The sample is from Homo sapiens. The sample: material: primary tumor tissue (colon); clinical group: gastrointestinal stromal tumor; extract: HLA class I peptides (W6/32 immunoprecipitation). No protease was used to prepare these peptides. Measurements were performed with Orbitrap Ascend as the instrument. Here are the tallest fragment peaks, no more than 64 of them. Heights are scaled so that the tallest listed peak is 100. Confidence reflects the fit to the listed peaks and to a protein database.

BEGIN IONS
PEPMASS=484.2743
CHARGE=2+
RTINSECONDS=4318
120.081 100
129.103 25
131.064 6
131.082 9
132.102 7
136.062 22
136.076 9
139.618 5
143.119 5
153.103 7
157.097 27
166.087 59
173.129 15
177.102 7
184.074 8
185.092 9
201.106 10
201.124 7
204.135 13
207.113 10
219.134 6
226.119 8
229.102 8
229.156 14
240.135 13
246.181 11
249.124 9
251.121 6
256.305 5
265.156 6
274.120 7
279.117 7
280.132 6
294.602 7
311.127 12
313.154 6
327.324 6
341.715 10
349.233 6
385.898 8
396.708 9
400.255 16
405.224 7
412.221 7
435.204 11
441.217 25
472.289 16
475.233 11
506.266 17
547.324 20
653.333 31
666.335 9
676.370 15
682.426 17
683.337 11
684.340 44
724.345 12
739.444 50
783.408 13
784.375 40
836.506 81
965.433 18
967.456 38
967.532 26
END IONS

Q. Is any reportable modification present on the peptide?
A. No, none.

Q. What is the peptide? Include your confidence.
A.
#1 MPGPLPRSL, probability 99%

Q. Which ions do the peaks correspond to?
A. 132.102 (y1) | 219.134 (y2) | 472.289 (y4) | 682.426 (y6) | 341.715 (y6^2) | 739.444 (y7) | 836.506 (y8) | 229.102 (b2) | 201.124 (y2-H2O) | 201.106 (a2)

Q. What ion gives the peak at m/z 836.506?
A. For m/z 836.506, the assignment is y8: the last 8 residues (PGPLPRSL), charge 1+.

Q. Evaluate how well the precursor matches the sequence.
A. Theoretical m/z 484.2733; mass error +2.0 ppm.

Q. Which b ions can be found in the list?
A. b2.

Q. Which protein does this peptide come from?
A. Fibromodulin (FMOD, Q06828), residues 170 to 178.